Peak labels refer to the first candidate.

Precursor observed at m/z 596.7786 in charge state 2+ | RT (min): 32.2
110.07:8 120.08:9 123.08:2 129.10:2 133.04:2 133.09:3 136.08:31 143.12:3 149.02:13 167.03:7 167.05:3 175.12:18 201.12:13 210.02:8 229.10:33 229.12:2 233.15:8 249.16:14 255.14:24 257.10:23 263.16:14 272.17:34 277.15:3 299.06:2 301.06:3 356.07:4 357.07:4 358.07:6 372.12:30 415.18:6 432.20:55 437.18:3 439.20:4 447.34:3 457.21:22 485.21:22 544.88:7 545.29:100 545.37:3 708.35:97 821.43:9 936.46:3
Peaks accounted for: 175.12: y1 +R, 272.17: y2 +P, 432.20: y3 +C[Carbamidomethyl], 545.29: y4 +L, 708.35: y5 +Y, 821.43: y6 +L, 936.46: y7 +D, 257.10: b2 +C[Pyro-carbamidomethyl]L, 372.12: b3 +D, 485.21: b4 +L, 255.14: y2-NH3, 415.18: y3-NH3, 229.10: a2, 457.21: a4, 201.12: int LD-CO, 229.12: int LD, 249.16: int LY-CO, 277.15: int LY, 437.18: int YLC[Carbamidomethyl], 133.04: immonium C(cam), 136.08: immonium Y
Candidates, best first:
#1 C[Pyro-carbamidomethyl]LDLYLC[Carbamidomethyl]PR (fair)

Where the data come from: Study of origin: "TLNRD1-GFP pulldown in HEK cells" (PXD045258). Source organism: Homo sapiens. Experimental condition: strain: HEK293T; material: cell lysate; genotype: transient expression of GFP-TLNRD1; treatment: GFP-TLNRD1 bait; medium: DMEM with 10% fetal bovine serum; extract: GFP-Trap pulldown. The proteins underwent trypsin digestion. Setup: Orbitrap Fusion Lumos, HCD.